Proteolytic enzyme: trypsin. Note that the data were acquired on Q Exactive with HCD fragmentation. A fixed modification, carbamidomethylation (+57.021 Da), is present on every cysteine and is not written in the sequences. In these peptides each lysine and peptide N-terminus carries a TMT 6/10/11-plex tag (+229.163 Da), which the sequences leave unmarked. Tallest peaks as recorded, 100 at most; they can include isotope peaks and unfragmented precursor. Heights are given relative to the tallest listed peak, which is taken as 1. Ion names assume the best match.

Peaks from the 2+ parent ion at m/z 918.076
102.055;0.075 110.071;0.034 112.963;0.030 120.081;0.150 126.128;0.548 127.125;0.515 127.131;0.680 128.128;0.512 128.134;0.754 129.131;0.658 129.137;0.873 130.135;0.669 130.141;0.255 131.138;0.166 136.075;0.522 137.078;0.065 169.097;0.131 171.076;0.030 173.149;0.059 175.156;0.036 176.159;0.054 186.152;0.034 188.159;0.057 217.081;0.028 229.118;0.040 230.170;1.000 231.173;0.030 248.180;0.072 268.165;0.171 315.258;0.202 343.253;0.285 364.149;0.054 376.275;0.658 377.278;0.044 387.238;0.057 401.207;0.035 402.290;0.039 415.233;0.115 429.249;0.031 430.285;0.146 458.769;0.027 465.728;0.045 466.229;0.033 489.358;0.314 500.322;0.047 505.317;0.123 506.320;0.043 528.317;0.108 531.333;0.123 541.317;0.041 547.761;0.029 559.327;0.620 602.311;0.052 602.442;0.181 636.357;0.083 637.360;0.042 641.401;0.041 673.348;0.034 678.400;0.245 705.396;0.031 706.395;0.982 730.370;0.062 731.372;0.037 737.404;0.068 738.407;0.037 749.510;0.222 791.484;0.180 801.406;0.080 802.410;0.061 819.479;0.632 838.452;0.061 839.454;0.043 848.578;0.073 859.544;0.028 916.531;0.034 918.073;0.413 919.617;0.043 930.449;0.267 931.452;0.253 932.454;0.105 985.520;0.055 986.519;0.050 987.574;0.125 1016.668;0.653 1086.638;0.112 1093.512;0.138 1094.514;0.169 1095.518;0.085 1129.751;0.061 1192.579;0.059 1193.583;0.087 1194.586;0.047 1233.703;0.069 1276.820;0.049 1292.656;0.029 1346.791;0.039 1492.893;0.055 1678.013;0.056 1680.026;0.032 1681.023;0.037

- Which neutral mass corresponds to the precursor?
  It comes to 1834.137 Da, via (m/z − 1.00728) × 2.

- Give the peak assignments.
  whole tag 230.170
b4 706.395
reporter 129.137
reporter 128.134
reporter 127.131
reporter 130.135
reporter 129.131
y1 376.275
y7 1016.668
b5 819.479
b3 559.327
reporter 126.128
reporter 127.125
reporter 128.128
prec++ 918.073
y2 489.358
b1 343.253
reporter 130.141
a4 678.400
y4 749.510
a1 315.258
y3 602.442
a5 791.484
int. PAV 268.165
reporter 131.138
Imm-F 120.081
b2 430.285
int. PA 169.097
b7 987.574
a3 531.333
int. PAVF 415.233
b8 1086.638
int. PAVFL 528.317
Imm-E 102.055
y5 848.578
b9 1233.703
y8 1129.751
y11 1492.893
int. SEF 364.149
y9 1276.820
y7-NH3++ 500.322
y1 13C 377.278
int. PAVFLL 641.401
b3-H2O 541.317
a2 402.290
b10 1346.791
int. FIPA 429.249
whole tag 13C 231.173
int. SE 217.081

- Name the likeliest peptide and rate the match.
  LSEFIPAVFLLK
Probability correct: 99%
Other possibilities: none

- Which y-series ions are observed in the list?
  y1, y2, y3, y4, y5, y7, y8, y9 and y11.

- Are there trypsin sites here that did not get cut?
  No, none.